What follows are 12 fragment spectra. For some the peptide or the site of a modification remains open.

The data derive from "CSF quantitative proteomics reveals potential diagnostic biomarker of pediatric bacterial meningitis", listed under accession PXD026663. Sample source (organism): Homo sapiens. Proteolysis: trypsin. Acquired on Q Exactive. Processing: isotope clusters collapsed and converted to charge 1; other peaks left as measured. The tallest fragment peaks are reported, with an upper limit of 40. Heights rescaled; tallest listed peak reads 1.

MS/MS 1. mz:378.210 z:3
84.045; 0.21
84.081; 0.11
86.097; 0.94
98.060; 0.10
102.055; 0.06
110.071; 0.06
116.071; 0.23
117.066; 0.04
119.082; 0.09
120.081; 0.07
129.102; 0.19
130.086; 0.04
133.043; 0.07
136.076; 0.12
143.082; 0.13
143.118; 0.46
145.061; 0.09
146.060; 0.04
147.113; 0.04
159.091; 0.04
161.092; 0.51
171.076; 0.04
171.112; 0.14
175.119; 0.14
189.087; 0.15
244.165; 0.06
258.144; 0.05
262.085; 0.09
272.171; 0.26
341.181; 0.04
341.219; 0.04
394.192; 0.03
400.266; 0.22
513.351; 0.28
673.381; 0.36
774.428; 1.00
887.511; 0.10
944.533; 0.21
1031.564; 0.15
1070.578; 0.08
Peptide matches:
1) TSGITC(cam)IKPR: near certain
Ions assigned: 84.081 = imm K-NH3, 86.097 = imm L/I, 117.066 = SG-CO internal, 133.043 = imm C(cam), 143.118 = GI-CO internal, 145.061 = SG internal, 161.092 = a2, 171.076 = b2-H2O, 171.112 = GI internal, 175.119 = y1, 189.087 = b2, 258.144 = SGI internal, 262.085 = TC(cam) internal, 272.171 = y2, 341.181 = b4-H2O, 400.266 = y3, 513.351 = y4, 673.381 = y5, 774.428 = y6, 887.511 = y7, 944.533 = y8, 1031.564 = y9

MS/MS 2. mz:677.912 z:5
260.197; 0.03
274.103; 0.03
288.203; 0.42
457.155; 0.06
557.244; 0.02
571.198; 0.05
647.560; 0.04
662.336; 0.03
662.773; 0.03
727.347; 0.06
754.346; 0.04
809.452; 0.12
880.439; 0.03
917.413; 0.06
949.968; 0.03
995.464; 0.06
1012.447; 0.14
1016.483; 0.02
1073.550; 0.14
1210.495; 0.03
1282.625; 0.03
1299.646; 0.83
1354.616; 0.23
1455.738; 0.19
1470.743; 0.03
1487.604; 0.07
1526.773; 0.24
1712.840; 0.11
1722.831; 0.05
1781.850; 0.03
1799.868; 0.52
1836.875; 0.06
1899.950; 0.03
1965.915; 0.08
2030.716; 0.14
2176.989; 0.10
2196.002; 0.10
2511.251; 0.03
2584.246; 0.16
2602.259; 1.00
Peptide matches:
1) NPDEDPRGPWC(cam)YVSGEAGVPEKRPC(cam)EDLR: very likely
Ions assigned: 274.103 = SGE internal, 288.203 = y2, 457.155 = PDED internal, 571.198 = b5, 662.773 = b11²⁺, 754.346 = PRGPWC(cam) internal, 949.968 = y17²⁺, 1073.550 = y8, 1282.625 = y10-NH3, 1299.646 = y10, 1455.738 = y12, 1487.604 = b12, 1526.773 = y13, 1712.840 = y15, 1781.850 = y16-H2O, 1799.868 = y16

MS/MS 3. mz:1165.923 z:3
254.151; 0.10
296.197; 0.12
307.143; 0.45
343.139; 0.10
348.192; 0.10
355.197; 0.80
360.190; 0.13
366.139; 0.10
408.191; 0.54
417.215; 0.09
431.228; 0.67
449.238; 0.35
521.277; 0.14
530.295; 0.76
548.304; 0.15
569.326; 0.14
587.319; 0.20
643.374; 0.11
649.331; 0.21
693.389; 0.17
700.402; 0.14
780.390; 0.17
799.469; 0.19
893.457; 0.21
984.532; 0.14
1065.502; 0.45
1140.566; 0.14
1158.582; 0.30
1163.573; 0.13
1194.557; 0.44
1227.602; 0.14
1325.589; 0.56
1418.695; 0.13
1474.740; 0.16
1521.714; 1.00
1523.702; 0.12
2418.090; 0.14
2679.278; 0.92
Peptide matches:
1) AYLTVLGVPEKPQISGFSSPVMEGDLMQLTC(cam)K: very likely
Ions assigned: 254.151 = GVP internal, 307.143 = y2, 348.192 = b3, 355.197 = PEK internal, 408.191 = y3, 431.228 = b4-H2O, 449.238 = b4, 521.277 = y4, 530.295 = b5-H2O, 548.304 = b5, 643.374 = b6-H2O, 649.331 = y5, 693.389 = PEKPQI internal, 700.402 = b7-H2O, 799.469 = b8-H2O, 893.457 = y7, 1065.502 = y9, 1194.557 = y10, 1325.589 = y11, 1474.740 = y27²⁺, 1521.714 = y13, 2679.278 = y24

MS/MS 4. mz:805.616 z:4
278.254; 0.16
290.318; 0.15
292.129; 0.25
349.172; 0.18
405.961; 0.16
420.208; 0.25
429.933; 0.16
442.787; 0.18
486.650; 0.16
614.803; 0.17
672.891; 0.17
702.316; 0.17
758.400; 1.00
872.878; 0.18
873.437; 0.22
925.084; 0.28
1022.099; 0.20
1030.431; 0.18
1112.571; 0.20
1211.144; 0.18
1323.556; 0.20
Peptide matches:
1) GVYQSEHLFESDHQSGAWC(cam)KDPLQASDK: toss-up
Ions assigned: 349.172 = y3, 420.208 = y4, 758.400 = y7, 872.878 = b15²⁺, 873.437 = y8

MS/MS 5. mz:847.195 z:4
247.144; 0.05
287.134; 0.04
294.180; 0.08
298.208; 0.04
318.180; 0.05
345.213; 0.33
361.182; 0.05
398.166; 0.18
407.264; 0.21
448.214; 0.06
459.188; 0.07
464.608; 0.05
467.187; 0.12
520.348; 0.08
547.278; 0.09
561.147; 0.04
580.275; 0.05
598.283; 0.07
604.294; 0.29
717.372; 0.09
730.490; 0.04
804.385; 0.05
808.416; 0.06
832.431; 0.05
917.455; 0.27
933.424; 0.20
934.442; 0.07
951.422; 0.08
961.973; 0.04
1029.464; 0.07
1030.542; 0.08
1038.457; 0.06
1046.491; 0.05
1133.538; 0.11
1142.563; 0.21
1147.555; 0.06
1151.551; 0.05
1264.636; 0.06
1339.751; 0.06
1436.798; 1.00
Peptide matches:
1) VASVDM(ox)GPQQLPDGQSLPIPPVILAELGSDPTK: very likely
Ions assigned: 294.180 = PPV internal, 345.213 = y3, 398.166 = PDGQ internal, 407.264 = IPPV internal, 520.348 = PPVIL internal, 547.278 = y5, 598.283 = PDGQSL internal, 604.294 = y6, 717.372 = y7, 917.455 = y9, 1029.464 = b10, 1030.542 = y10, 1142.563 = b11, 1339.751 = y13, 1436.798 = y14

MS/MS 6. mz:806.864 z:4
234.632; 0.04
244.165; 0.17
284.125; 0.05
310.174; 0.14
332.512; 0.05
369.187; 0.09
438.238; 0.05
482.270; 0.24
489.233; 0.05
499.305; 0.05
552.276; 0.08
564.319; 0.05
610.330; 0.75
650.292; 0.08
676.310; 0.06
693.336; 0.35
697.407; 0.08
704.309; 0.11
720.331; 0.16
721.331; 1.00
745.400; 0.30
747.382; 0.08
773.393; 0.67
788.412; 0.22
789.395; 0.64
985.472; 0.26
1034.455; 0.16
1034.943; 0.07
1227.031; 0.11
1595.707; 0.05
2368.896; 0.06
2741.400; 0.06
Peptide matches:
1) RPDIQYPDATDEDITSHMESEELNGAYK: very likely
Ions assigned: 284.125 = PDA internal, 310.174 = y2, 369.187 = b3, 438.238 = y4, 482.270 = b4, 552.276 = y5, 610.330 = b5, 704.309 = y12²⁺, 745.400 = a6, 773.393 = b6, 985.472 = b8, 1034.455 = y18²⁺, 1034.943 = b18-NH3²⁺, 1595.707 = y14

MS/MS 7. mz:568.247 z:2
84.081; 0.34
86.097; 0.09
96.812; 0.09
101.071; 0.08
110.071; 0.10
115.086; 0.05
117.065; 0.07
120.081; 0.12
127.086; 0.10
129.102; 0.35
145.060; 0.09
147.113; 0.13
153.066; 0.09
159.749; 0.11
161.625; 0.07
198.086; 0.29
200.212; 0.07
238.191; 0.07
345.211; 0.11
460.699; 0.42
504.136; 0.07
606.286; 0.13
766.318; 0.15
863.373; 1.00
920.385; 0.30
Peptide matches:
1) GSAGPC(cam)C(cam)TPTK: near certain
Ions assigned: 84.081 = imm K-NH3, 117.065 = a2, 129.102 = y1-H2O, 145.060 = b2, 147.113 = y1, 198.086 = b3-H2O, 345.211 = y3, 460.699 = y8²⁺, 606.286 = y5, 766.318 = y6, 863.373 = y7, 920.385 = y8

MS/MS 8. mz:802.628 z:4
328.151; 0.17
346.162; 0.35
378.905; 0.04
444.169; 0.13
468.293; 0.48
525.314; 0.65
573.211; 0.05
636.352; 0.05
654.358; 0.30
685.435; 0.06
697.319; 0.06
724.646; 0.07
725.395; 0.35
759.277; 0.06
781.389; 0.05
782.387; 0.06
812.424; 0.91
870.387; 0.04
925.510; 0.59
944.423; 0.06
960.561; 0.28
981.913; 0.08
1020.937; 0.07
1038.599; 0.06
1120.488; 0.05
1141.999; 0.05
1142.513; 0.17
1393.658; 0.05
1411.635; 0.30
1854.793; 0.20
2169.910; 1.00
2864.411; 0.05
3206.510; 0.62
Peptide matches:
1) AHHPTSQHGDLETPSSGDEGEILSAEGPPVR: very likely
Ions assigned: 328.151 = b3-H2O, 346.162 = b3, 444.169 = PSSGD internal, 468.293 = y4, 525.314 = y5, 573.211 = PSSGDE internal, 636.352 = y6-H2O, 654.358 = y6, 697.319 = b13-H2O²⁺, 725.395 = y7, 812.424 = y8, 870.387 = b17²⁺, 925.510 = y9, 1020.937 = b20²⁺, 1038.599 = y10, 1141.999 = b22²⁺, 1411.635 = b13, 1854.793 = b18, 2169.910 = b21

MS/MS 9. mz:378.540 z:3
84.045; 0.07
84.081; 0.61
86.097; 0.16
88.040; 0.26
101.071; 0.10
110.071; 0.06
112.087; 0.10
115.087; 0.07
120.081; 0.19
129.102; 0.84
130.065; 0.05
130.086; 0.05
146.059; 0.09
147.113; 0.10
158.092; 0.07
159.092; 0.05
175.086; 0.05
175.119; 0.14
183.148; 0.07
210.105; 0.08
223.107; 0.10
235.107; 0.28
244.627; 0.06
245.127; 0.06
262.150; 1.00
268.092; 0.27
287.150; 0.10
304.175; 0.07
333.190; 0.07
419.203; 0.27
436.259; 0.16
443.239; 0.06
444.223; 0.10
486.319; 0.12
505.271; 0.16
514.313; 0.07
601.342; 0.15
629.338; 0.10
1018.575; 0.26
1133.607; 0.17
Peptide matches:
1) DFRPLKDSR: near certain
Ions assigned: 84.081 = imm K-NH3, 86.097 = imm L/I, 88.040 = a1, 112.087 = imm R-NH3, 120.081 = imm F, 158.092 = y1-NH3, 175.119 = y1, 210.105 = b3²⁺, 235.107 = a2, 244.627 = y4-NH3²⁺, 245.127 = y2-NH3, 262.150 = y2, 304.175 = FR internal, 419.203 = b3, 436.259 = y7²⁺, 505.271 = y4, 514.313 = FRPL internal, 601.342 = a5, 629.338 = b5, 1018.575 = y8, 1133.607 = precursor

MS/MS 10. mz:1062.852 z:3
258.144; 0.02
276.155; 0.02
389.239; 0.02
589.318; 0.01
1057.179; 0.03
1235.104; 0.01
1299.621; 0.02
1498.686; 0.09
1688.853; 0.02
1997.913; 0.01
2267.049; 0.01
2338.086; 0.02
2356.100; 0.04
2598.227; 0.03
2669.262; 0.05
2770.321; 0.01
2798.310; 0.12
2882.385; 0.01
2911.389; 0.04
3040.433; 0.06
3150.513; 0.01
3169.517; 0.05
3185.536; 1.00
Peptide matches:
1) KEEEGSANRRPEDQELESLSAIEAELEK: very likely
Ions assigned: 258.144 = b2, 276.155 = y2, 389.239 = y3, 589.318 = y5, 1057.179 = precursor-NH3³⁺, 1235.104 = b22²⁺, 1299.621 = b23²⁺, 1498.686 = b13, 1688.853 = y15, 1997.913 = b17, 2267.049 = b20-H2O, 2338.086 = b21-H2O, 2356.100 = b21, 2598.227 = b23, 2669.262 = b24, 2770.321 = a25, 2798.310 = b25, 2911.389 = b26, 3040.433 = b27

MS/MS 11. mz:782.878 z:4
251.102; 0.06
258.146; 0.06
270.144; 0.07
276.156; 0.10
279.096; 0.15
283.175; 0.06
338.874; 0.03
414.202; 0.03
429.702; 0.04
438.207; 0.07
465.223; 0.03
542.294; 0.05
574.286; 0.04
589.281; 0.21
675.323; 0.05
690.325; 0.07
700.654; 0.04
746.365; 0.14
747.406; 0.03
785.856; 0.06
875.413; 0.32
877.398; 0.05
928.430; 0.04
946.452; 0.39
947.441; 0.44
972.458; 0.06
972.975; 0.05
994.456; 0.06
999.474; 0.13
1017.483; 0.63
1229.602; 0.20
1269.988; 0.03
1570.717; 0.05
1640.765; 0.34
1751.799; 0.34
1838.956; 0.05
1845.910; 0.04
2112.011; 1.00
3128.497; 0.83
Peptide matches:
1) KGEGTTTAEAAPATGSKPDEPGKAGETPSEEK: very likely
Ions assigned: 258.146 = y2-H2O, 270.144 = PAT internal, 276.156 = y2, 283.175 = PGK internal, 429.702 = b9-NH3²⁺, 438.207 = b9²⁺, 465.223 = b10-NH3²⁺, 542.294 = PATGSK internal, 574.286 = b6, 589.281 = y5, 675.323 = b7, 690.325 = y6, 746.365 = b8, 785.856 = y15²⁺, 875.413 = b9, 928.430 = b10-H2O, 946.452 = b10, 947.441 = y9, 972.458 = y19²⁺, 999.474 = b11-H2O, 1017.483 = b11, 1229.602 = y12, 1570.717 = y15, 2112.011 = y21, 3128.497 = precursor

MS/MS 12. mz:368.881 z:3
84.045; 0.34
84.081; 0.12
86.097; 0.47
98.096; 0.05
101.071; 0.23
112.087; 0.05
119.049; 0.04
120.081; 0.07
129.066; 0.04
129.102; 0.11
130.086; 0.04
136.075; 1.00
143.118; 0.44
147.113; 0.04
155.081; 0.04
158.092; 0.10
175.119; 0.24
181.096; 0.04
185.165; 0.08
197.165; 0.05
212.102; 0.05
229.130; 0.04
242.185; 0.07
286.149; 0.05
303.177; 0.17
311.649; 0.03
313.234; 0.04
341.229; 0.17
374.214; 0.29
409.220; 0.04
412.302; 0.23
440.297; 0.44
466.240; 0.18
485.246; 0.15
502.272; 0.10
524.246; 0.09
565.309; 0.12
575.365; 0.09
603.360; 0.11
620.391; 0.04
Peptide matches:
1) RLAVYQAGAR: near certain
Ions assigned: 84.045 = imm Q-NH3, 86.097 = imm L/I, 101.071 = imm Q, 112.087 = imm R-NH3, 129.066 = AG internal, 136.075 = imm Y, 158.092 = y1-NH3, 175.119 = y1, 229.130 = y2-NH3, 286.149 = y3-NH3, 303.177 = y3, 313.234 = a3, 341.229 = b3, 374.214 = y4, 412.302 = a4, 440.297 = b4, 485.246 = y5-NH3, 502.272 = y5, 575.365 = a5, 603.360 = b5